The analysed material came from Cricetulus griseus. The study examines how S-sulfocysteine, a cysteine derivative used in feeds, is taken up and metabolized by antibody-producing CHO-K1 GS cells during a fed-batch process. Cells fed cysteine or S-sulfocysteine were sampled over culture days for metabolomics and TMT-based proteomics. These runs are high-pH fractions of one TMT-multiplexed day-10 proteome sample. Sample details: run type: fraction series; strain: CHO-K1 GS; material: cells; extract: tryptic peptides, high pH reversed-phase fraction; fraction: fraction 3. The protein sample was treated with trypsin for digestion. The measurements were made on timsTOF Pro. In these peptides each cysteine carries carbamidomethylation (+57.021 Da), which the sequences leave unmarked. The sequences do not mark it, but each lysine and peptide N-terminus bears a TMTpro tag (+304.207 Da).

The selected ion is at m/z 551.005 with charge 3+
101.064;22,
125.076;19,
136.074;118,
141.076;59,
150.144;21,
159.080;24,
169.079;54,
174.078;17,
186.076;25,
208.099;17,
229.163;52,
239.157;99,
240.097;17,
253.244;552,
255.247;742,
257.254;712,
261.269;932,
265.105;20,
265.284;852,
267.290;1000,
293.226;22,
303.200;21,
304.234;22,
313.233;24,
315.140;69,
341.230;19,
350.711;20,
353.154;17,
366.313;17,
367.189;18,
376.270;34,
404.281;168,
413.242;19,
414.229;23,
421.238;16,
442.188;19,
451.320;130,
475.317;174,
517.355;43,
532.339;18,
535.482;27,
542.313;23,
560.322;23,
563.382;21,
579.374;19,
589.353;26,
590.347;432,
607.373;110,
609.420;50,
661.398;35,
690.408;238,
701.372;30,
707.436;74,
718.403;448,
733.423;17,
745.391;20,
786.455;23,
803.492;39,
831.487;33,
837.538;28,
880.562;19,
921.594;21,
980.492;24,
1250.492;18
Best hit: VADQLLQQK
Posterior probability: 99%
Mods: only the fixed ones; Elemental formula: C61[13C]14H129N15[15N]4O21; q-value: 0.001; Measured neutral mass: 1649.993 Da
Ions assigned:
101.064;22 <?>,
125.076;19 <?>,
136.074;118 <?>,
141.076;59 <?>,
150.144;21 <?>,
159.080;24 <?>,
169.079;54 <?>,
174.078;17 <?>,
186.076;25 <?>,
208.099;17 <?>,
229.163;52 <?>,
239.157;99 <?>,
240.097;17 <?>,
253.244;552 <?>,
255.247;742 <?>,
257.254;712 <?>,
261.269;932 <?>,
265.105;20 <?>,
265.284;852 <?>,
267.290;1000 <?>,
293.226;22 <?>,
303.200;21 <?>,
304.234;22 <?>,
313.233;24 <?>,
315.140;69 <?>,
341.230;19 <?>,
350.711;20 <?>,
353.154;17 <?>,
366.313;17 <?>,
367.189;18 <?>,
376.270;34 <?>,
404.281;168 <b1>,
413.242;19 <?>,
414.229;23 <?>,
421.238;16 <?>,
442.188;19 <?>,
451.320;130 <y1>,
475.317;174 <b2>,
517.355;43 <?>,
532.339;18 <?>,
535.482;27 <?>,
542.313;23 <?>,
560.322;23 <?>,
563.382;21 <?>,
579.374;19 <y2>,
589.353;26 <?>,
590.347;432 <b3>,
607.373;110 <?>,
609.420;50 <?>,
661.398;35 <?>,
690.408;238 <y3-NH3>,
701.372;30 <b4-NH3>,
707.436;74 <y3>,
718.403;448 <b4>,
733.423;17 <?>,
745.391;20 <?>,
786.455;23 <?>,
803.492;39 <y4-NH3>,
831.487;33 <b5>,
837.538;28 <?>,
880.562;19 <?>,
921.594;21 <?>,
980.492;24 <?>,
1250.492;18 <?>